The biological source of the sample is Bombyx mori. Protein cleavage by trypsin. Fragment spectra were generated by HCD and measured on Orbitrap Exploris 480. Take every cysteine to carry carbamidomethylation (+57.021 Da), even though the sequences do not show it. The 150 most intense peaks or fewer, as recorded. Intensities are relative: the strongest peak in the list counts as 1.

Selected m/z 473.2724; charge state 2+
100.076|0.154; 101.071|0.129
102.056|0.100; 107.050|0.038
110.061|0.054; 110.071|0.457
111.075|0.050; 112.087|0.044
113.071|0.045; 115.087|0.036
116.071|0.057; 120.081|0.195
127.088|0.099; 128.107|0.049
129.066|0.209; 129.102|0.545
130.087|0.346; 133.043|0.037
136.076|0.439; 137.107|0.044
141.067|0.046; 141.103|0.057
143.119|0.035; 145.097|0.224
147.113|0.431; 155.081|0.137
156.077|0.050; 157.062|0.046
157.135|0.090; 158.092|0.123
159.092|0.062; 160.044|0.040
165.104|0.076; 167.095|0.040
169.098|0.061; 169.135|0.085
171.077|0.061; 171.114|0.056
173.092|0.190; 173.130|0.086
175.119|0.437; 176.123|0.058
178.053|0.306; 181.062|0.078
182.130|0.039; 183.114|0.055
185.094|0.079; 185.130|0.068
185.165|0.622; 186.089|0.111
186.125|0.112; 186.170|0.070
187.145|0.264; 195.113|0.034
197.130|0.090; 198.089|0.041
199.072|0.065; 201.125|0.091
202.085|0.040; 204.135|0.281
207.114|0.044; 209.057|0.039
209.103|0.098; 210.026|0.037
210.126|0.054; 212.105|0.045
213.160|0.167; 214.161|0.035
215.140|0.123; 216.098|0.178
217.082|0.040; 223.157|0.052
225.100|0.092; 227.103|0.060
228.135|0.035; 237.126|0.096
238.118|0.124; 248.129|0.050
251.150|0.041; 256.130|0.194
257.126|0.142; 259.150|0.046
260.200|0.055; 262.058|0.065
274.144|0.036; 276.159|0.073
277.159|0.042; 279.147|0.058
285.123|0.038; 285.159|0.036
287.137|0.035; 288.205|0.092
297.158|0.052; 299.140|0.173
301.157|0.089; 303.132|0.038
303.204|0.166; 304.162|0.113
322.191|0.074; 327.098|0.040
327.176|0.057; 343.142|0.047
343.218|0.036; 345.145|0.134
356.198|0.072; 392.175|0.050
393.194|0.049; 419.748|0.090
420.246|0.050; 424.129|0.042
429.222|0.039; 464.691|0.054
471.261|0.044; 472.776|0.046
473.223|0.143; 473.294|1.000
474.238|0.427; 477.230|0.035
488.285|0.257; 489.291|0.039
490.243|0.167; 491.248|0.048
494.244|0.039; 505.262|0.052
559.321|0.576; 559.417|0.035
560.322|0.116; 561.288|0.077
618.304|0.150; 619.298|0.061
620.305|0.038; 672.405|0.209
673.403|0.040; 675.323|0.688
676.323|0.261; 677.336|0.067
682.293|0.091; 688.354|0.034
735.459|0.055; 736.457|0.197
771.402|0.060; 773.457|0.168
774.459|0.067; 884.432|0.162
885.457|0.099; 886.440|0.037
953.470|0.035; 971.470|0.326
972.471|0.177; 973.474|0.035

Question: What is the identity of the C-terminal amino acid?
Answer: K, that is, lysine.

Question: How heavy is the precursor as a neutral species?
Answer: Evaluating 2 × (m/z − 1.00728) gives 944.530 Da.

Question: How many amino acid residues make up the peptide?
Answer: It contains 10 residues.

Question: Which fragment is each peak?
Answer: 147.113 (y1), 204.135 (y2), 303.204 (y3), 488.285 (y5), 559.321 (y6), 672.405 (y7), 773.457 (y8), 173.092 (b2), 129.102 (y1-18), 130.087 (y1-17), 186.125 (y2-18), 471.261 (y5-17), 155.081 (b2-18), 256.130 (b3-18), 145.097 (a2), 257.126 (AGQ internal), 285.159 (GQV internal), 101.071 (imm(Q)), 489.291 (y5 isotope), 560.322 (y6 isotope), 673.403 (y7 isotope), 774.459 (y8 isotope)

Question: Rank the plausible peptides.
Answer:
1. ATTLAGQVGK, probability 0.99

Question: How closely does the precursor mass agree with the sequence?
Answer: The mass error is +1.2 ppm, as the calculated m/z is 473.2718.

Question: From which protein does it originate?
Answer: Mitochondrial import inner membrane translocase subunit Tim23 (101740917, A0A8R2AGP1), residues 84 to 93.